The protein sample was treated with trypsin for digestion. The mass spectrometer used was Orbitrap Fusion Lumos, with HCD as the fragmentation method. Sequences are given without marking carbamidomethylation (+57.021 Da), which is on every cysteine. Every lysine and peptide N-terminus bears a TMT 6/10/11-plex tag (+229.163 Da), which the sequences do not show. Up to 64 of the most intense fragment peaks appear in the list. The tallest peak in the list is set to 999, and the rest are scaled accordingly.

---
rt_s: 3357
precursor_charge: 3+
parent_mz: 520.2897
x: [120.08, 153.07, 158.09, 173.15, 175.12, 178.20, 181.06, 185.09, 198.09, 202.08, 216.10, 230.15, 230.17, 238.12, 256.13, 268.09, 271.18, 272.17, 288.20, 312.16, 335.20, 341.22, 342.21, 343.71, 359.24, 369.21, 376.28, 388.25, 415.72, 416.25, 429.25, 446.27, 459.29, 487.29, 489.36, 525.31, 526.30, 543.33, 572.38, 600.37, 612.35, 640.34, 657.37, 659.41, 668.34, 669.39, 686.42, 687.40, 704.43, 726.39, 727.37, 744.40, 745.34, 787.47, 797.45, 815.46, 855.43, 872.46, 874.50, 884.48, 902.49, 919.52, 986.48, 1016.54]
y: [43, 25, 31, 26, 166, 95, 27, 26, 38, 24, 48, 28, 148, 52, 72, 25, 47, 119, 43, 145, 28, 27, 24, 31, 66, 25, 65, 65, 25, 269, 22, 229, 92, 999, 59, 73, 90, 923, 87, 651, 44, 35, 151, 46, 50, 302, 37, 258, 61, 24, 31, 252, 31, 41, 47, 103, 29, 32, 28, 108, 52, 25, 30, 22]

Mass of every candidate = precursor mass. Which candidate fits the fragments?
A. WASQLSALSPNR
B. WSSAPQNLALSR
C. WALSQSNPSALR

Select C (WALSQSNPSALR).

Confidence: secure, 99%
Ions assigned:
158.09 y1-NH3
175.12 y1
185.09 internal-PS
198.09 internal-SQ-H2O
202.08 internal-SN
216.10 internal-SQ
230.17 whole tag
238.12 internal-PSA-H2O
256.13 internal-PSA
271.18 y2-NH3
272.17 y5²⁺
288.20 y2
342.21 y3-NH3
359.24 y3
369.21 internal-PSAL
388.25 a1
416.25 b1
429.25 y4-NH3
446.27 y4
459.29 a2
487.29 b2
525.31 y5-H2O
526.30 y5-NH3
543.33 y5
572.38 a3
600.37 b3
640.34 y6-NH3
657.37 y6
659.41 a4
669.39 b4-H2O
687.40 b4
726.39 y7-H2O
727.37 y7-NH3
744.40 y7
787.47 a5
797.45 b5-H2O
815.46 b5
855.43 y8-NH3
872.46 y8
874.50 a6
884.48 b6-H2O
902.49 b6
1016.54 b7